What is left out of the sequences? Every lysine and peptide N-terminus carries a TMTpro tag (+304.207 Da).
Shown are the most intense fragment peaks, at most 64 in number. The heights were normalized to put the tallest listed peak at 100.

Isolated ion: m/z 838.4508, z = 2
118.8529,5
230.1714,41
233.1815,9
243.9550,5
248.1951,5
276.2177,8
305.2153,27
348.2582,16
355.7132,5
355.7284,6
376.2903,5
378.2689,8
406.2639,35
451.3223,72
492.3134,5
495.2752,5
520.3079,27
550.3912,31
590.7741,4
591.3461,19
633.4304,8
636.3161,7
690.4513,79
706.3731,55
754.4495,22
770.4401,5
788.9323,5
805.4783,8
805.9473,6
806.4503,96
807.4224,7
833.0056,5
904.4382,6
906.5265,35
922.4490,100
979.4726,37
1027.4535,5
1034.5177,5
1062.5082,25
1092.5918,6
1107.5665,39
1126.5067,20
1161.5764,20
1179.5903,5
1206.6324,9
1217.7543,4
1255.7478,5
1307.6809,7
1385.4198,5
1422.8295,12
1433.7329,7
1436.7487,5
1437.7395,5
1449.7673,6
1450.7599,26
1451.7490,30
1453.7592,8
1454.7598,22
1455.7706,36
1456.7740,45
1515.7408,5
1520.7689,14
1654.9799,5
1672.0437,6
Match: TNADTDGM[Oxidation]VK
Probability: 99%
Molecular formula: C57[13C]14H120N14[15N]4O25S | Calculated mass: 1674.8744 Da | Error: +7.6 ppm | Explained intensity: 63% | Bonds covered: 9 of 9 | From protein: Dihydrolipoyl dehydrogenase, mitochondrial (Dld, O08749) | Position in protein: 431-440 | Taxon: Mus musculus | Residues whose order the peaks leave open: none
Assignments: {"cleaved tag": 305.2153, "a1": 378.2689, "b1": 406.2639, "y1": 451.3223, "a2": 492.3134, "b2": 520.3079, "y2": 550.3912, "b3": 591.3461, "y3-CH4SO": 633.4304, "y4-CH4SO": 690.4513, "b4": 706.3731, "y4": 754.4495, "y5-CH4SO": 805.4783, "precursor-CH4SO^2": 806.4503, "b5": 807.4224, "b6-H2O": 904.4382, "y6-CH4SO": 906.5265, "b6": 922.4490, "b7": 979.4726, "b8-CH4SO": 1062.5082, "y8-CH4SO": 1092.5918, "b8": 1126.5067, "b9-CH4SO": 1161.5764, "y9-CH4SO": 1206.6324}

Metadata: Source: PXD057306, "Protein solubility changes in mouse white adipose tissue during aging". organism=Mus musculus. The digestion used trypsin. Mass spectrometer Q Exactive HF, fragmentation HCD.